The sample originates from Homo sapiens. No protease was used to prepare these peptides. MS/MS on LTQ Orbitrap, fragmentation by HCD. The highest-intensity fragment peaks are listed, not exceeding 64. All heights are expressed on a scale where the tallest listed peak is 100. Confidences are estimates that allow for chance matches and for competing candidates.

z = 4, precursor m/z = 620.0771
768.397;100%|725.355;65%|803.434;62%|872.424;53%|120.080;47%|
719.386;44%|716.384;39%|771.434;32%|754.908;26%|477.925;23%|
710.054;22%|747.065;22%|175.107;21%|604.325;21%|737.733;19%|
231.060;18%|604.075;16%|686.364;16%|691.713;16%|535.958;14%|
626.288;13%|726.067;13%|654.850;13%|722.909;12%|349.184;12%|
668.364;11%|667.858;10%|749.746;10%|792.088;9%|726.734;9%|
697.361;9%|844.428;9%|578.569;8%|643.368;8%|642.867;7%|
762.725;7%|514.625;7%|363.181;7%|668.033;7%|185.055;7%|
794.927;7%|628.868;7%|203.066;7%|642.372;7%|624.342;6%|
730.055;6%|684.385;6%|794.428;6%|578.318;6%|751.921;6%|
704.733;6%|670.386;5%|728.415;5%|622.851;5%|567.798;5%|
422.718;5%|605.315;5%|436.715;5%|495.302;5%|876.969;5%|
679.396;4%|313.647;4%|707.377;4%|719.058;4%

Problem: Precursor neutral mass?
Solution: It comes to 2476.279 Da, via (m/z − 1.00728) × 4.

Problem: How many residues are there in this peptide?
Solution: Residues: 23.

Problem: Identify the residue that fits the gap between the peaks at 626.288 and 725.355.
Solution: Gap of 99.067 observed, consistent with residue mass 99.068 for valine (V).

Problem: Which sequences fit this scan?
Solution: DDAPRAVFPSIVGRPRHQGVM[Oxidation]VG - 99%

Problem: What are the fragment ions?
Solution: immonium F at 120.080, y2 at 175.107, a2 at 203.066, b2 at 231.060, b6 2+ at 313.647, b7 2+ at 363.181, b8 2+ at 436.715, y15 3+ at 535.958, prec-CH4SO 4+ at 604.075, prec-CH4SO 4+ isotope at 604.325, y11 2+ at 605.315, y12-CH4SO 2+ at 622.851, b6 at 626.288, y12 2+ at 654.850, b19 3+ at 686.364, a7 at 697.361, b20 3+ at 719.386, y14-CH4SO 2+ at 722.909, b7 at 725.355, y20 3+ at 726.067, y21 3+ at 749.746, y14 2+ at 754.908, b21 3+ at 768.397, y15-CH4SO 2+ at 771.434, y15-H2O 2+ at 794.428, y15-NH3 2+ at 794.927, y15 2+ at 803.434, a8 at 844.428, b8 at 872.424, y16 2+ at 876.969